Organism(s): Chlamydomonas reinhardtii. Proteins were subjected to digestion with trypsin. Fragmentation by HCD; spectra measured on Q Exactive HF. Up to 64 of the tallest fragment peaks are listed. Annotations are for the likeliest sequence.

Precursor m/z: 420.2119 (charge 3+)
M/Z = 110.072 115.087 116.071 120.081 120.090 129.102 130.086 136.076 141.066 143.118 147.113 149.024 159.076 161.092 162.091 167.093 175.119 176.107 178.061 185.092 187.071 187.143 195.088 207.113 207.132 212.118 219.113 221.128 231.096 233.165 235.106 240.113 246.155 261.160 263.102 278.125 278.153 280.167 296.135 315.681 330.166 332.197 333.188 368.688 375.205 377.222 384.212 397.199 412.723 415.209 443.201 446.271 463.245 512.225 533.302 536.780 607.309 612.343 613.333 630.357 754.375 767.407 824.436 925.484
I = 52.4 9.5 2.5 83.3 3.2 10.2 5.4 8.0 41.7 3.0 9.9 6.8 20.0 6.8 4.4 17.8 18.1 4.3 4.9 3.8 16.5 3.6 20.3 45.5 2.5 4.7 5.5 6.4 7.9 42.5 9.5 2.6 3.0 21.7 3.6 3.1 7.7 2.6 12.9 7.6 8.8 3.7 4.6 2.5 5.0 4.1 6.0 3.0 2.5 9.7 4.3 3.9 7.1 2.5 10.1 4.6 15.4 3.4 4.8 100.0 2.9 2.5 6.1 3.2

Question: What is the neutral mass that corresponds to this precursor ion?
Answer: (m/z − 1.00728) × 3 = 1257.614 Da.

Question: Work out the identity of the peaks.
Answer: y1 (175.12), y2 (246.16), y3 (333.19), y4 (446.27), y5 (533.30), y6 (630.36), y6^2 (315.68), y7^2 (384.21), y8 (824.44), y8^2 (412.72), y9 (925.48), y9^2 (463.25), y10^2 (536.78), b2 (187.07), y6-H2O (612.34), y6-NH3 (613.33), y7-H2O^2 (375.21), a2 (159.08), internal GH-CO (167.09), internal PS (185.09), internal GH (195.09), internal DF-CO (235.11), internal DF (263.10), internal TGH-H2O (278.13), internal TGH (296.14), internal FTGH (443.20), imm(H) (110.07), imm(F) (120.08)

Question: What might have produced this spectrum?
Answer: ADFTGHPSISAR - secure, 99%

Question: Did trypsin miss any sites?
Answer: Zero.

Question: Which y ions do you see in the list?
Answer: y1, y2, y3, y4, y5, y6, y7, y8, y9 and y10.